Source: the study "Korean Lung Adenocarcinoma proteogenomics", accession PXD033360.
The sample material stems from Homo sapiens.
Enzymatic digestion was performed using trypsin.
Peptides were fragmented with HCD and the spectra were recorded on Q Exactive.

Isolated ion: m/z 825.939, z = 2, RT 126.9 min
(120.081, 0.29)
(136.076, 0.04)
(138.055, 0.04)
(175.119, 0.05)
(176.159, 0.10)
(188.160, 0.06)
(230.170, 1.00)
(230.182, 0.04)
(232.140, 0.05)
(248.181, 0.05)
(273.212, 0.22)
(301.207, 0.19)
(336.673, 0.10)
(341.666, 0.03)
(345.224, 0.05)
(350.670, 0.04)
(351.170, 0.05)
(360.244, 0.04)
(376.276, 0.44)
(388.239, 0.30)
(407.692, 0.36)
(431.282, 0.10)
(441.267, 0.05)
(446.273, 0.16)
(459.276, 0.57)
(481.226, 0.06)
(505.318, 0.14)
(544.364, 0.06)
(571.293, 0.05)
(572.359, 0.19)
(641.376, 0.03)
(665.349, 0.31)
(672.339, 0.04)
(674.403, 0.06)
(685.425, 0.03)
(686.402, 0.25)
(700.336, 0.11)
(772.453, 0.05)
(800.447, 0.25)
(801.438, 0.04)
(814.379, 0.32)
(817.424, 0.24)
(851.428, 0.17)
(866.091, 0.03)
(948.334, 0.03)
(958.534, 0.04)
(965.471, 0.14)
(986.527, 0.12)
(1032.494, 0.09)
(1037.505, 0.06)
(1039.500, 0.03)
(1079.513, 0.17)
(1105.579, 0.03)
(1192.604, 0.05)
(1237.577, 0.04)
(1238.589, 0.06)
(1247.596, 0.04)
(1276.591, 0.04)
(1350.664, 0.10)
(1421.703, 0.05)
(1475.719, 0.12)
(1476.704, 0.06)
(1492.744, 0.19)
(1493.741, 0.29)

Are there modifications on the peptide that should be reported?
Yes. Present: a TMT 6/10/11-plex tag on the N-terminus, carbamidomethylation on C8 and a TMT 6/10/11-plex tag on K10.

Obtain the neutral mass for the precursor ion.
From (m/z − 1.00728) × 2 we get 1649.863 Da.

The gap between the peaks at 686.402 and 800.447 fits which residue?
It works out to 114.045, which fits asparagine (N) (residue mass 114.043).

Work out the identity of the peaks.
376.276 (y(1)+ +K[+229.1629]), 505.318 (y(2)+ +E), 665.349 (y(3)+ +C[+57.0215]), 851.428 (y(4)+ +W), 965.471 (y(5)+ +N), 1079.513 (y(6)+ +N), 1192.604 (y(7)+ +L), 1350.664 (y(9)+ +SA), 301.207 (b(1)+ +[+229.1629]-A), 388.239 (b(2)+ +S), 459.276 (b(3)+ +A), 572.359 (b(4)+ +L), 686.402 (b(5)+ +N), 800.447 (b(6)+ +N), 986.527 (b(7)+ +W), 441.267 (b(3)-H2O+), 273.212 (a(1)+), 360.244 (a(2)+), 431.282 (a(3)+), 544.364 (a(4)+), 772.453 (a(6)+), 958.534 (a(7)+), 817.424 (prec-NH3++), 230.170 (whole tag)

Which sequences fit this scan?
[+229.1629]-ASALNNWC[+57.0215]EK[+229.1629]
Est. probability: 0.99

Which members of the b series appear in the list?
b1, b2, b3, b4, b5, b6 and b7.

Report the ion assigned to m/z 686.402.
The ion observed at m/z 686.402 is b(5)+. It represents the first 5 residues (ASALN), charge 1+.